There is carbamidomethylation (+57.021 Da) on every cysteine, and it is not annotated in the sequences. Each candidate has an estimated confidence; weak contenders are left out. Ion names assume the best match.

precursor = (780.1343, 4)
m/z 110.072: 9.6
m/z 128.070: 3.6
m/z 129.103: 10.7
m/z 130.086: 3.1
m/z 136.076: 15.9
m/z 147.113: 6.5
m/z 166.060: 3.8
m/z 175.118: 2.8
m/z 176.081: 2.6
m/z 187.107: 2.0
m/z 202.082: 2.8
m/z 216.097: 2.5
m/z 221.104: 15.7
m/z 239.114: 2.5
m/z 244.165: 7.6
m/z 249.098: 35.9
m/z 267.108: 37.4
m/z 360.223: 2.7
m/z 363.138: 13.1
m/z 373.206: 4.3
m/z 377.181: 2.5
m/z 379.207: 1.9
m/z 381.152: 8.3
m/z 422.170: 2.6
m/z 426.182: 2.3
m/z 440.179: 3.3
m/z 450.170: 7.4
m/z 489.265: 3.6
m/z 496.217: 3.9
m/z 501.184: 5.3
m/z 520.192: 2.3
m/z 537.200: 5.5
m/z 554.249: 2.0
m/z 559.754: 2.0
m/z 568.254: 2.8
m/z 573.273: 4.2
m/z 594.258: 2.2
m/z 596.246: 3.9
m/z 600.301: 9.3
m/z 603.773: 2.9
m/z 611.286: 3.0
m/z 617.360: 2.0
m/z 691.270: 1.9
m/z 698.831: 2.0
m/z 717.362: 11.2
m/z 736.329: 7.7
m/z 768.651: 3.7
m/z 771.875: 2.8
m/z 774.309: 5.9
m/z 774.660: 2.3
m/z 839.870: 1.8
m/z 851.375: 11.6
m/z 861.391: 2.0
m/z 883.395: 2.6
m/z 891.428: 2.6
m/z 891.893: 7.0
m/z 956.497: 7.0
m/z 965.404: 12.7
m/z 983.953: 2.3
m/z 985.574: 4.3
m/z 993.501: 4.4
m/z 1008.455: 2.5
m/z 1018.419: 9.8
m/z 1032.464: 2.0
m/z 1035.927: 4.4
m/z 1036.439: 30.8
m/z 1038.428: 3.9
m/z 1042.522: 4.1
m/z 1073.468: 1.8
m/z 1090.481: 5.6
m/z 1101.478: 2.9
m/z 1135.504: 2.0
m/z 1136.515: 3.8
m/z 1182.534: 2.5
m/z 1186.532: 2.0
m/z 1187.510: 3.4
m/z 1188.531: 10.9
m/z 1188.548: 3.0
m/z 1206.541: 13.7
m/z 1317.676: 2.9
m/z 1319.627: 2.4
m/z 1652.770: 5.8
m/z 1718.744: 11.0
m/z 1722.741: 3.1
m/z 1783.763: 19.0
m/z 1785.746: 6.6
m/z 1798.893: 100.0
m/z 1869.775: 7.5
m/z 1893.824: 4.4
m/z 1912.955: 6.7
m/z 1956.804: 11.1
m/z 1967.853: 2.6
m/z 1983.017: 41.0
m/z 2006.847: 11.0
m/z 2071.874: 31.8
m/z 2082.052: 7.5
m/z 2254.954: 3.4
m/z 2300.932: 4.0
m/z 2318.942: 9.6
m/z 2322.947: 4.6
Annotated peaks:
mz,ion
147.11,y1
360.22,y3
489.27,y4
617.36,y5
1798.89,y17
600.30,y17+++
956.50,y18++
1983.02,y19
2082.05,y20
573.27,b7
736.33,b8
851.38,b9
426.18,b9++
965.40,b10
1036.44,b11
1135.50,b12
568.25,b12++
1206.54,b13
603.77,b13++
1319.63,b14
129.10,y1-H2O
130.09,y1-NH3
1042.52,y9-NH3
891.43,y17-NH3++
1018.42,b11-H2O
559.75,b12-NH3++
1188.53,b13-H2O
202.08,int. GGS
136.08,immonium Y
Candidate sequences:
  GRGGSTGYDNAVALPAGGRGDEEELAKENVK | very likely, 90%
Monoisotopic mass: 3116.5123 Da | Precursor mass error: -1.3 ppm | Intensity explained: 44% | Bonds covered: 12 of 30 | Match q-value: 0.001 | Source protein: 33 kDa subunit of oxygen evolving system of photosystem II (LOC100827507, I1H3F3) | Protein's organism: Brachypodium distachyon | Precursor neutral mass: 3116.508 Da | Stretches of unproven order: G1-G7, P15-A26, N29-V30

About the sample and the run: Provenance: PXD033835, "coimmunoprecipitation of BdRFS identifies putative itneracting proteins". The sample analysed here came from Brachypodium distachyon. Recorded for this sample: material: leaf; health: healthy; extract: co-immunoprecipitation eluate, in-gel trypsin digest. The peptides come from proteins digested with trypsin. Spectra were acquired on Q Exactive HF. Fragment m/z values are singly charged equivalents where a charge could be assigned, and as recorded otherwise.